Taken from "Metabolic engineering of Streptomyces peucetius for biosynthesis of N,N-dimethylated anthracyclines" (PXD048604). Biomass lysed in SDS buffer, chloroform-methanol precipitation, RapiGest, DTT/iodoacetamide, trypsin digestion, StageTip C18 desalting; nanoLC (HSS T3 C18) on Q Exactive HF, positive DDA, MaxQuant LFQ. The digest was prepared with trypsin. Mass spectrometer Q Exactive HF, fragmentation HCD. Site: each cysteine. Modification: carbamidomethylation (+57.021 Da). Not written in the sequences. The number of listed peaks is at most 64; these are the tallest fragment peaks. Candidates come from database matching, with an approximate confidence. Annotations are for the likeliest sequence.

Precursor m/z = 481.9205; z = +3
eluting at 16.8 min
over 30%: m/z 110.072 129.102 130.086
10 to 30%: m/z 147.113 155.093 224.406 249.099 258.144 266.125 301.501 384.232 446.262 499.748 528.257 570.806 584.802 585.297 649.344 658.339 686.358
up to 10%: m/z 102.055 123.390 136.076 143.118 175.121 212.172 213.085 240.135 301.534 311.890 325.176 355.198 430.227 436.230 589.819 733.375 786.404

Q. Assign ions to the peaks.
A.
mz,ion
147.113,y1
446.262,y4
658.339,y6
589.819,y10++
436.230,y11+++
266.125,b2
649.344,b5
325.176,b5++
786.404,b6
499.748,b8++
528.257,b9++
584.802,b10++
129.102,y1-H2O
130.086,y1-NH3
258.144,y2-H2O
249.099,b2-NH3
213.085,int. PD
384.232,int. LNR
102.055,E immonium
110.072,H immonium

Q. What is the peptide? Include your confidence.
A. HQLNRHPDGLEK (0.99)